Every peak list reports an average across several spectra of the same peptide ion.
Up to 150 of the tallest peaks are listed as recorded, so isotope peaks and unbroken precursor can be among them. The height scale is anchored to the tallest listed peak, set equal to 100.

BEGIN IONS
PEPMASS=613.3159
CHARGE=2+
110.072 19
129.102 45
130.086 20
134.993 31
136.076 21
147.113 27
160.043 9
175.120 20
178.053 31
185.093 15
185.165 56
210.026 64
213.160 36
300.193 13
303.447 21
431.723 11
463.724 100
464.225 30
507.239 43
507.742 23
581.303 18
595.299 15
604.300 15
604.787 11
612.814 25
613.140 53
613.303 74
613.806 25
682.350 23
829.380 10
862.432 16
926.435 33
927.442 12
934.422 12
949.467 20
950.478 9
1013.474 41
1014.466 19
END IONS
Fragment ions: 175.120 (y1), 581.303 (y5), 682.350 (y6), 829.380 (y7), 926.435 (y8), 463.724 (y8^2), 1013.474 (y9), 507.239 (y9^2), 213.160 (b2), 300.193 (b3), 862.432 (y8-CH4SO), 431.723 (y8-CH4SO^2), 949.467 (y9-CH4SO), 185.165 (a2), 185.093 (int SP), 136.076 (immonium Y), 464.225 (y8^2+i), 507.742 (y9^2+i), 927.442 (y8+i), 950.478 (y9-CH4SO+i), 1014.466 (y9+i)
Potential peptides:
  IVSPM[Oxidation]TGYVSR, almost certain, 99%
Matched intensity: 53%
Stretches of unproven order: I1-V2, G7-S10

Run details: Sample organism: Escherichia coli. Fragmentation = HCD.